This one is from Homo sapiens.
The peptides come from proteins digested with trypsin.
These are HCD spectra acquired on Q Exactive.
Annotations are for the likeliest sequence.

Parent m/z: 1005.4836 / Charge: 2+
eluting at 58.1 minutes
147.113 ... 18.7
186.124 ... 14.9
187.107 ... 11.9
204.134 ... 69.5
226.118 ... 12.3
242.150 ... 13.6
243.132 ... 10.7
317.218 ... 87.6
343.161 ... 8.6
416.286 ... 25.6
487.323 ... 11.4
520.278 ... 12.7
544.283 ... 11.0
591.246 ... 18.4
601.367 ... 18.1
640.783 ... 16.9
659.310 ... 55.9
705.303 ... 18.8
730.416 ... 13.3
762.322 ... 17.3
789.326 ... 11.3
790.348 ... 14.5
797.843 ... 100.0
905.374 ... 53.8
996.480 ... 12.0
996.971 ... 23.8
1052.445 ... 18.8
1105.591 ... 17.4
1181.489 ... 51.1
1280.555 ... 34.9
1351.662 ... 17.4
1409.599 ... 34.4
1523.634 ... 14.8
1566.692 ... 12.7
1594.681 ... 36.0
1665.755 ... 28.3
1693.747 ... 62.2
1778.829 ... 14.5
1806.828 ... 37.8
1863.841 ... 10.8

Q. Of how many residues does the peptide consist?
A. 18 residues in total.

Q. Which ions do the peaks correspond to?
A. 147.113 = y(1), 204.134 = y(2), 317.218 = y(3), 416.286 = y(4), 487.323 = y(5), 601.367 = y(6), 730.416 = y(7), 1105.591 = y(10), 1351.662 = y(12), 544.283 = b(5), 659.310 = b(6), 790.348 = b(7), 905.374 = b(8), 1052.445 = b(9), 1181.489 = b(10), 591.246 = b(10)^2, 1280.555 = b(11), 640.783 = b(11)^2, 1409.599 = b(12), 705.303 = b(12)^2, 1523.634 = b(13), 762.322 = b(13)^2, 1594.681 = b(14), 797.843 = b(14)^2, 1693.747 = b(15), 1806.828 = b(16), 1863.841 = b(17), 186.124 = y(2)-H2O, 187.107 = y(2)-NH3, 789.326 = b(14)-NH3^2, 1566.692 = a(14), 1665.755 = a(15), 1778.829 = a(16), 996.480 = precursor-H2O^2, 996.971 = precursor-NH3^2, 343.161 = int(VEN)

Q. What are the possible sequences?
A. SRSNVDMDFEVENAVLGK (confidence 99%)

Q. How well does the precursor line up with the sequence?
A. Calculation gives m/z 1005.4835, hence an error of +0.1 ppm.